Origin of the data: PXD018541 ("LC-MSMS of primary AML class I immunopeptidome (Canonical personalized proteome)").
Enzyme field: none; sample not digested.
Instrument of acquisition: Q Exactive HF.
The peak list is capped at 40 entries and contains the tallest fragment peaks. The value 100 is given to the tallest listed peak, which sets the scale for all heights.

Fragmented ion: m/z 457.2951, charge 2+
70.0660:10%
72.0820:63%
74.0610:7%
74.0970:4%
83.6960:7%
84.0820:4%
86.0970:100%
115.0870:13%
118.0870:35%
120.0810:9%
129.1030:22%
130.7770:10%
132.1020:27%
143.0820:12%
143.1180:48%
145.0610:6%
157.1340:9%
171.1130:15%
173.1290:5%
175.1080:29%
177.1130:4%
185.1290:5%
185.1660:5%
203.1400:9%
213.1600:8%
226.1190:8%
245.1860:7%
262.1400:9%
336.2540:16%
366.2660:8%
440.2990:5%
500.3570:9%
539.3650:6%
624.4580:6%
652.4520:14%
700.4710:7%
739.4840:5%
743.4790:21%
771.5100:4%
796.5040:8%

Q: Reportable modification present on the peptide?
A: The answer is no.

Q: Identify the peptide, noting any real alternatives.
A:
- GLLRVISGV (0.99)

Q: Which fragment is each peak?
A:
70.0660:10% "none"
72.0820:63% "imm(V)"
74.0610:7% "none"
74.0970:4% "none"
83.6960:7% "none"
84.0820:4% "none"
86.0970:100% "imm(L/I)"
115.0870:13% "none"
118.0870:35% "y1"
120.0810:9% "none"
129.1030:22% "none"
130.7770:10% "none"
132.1020:27% "none"
143.0820:12% "none"
143.1180:48% "a2"
145.0610:6% "int(SG)"
157.1340:9% "none"
171.1130:15% "b2"
173.1290:5% "none"
175.1080:29% "y2"
177.1130:4% "none"
185.1290:5% "none"
185.1660:5% "int(VI-28)"
203.1400:9% "none"
213.1600:8% "int(VI)"
226.1190:8% "none"
245.1860:7% "none"
262.1400:9% "y3"
336.2540:16% "none"
366.2660:8% "none"
440.2990:5% "b4"
500.3570:9% "none"
539.3650:6% "b5"
624.4580:6% "a6"
652.4520:14% "b6"
700.4710:7% "none"
739.4840:5% "b7"
743.4790:21% "y7"
771.5100:4% "none"
796.5040:8% "b8"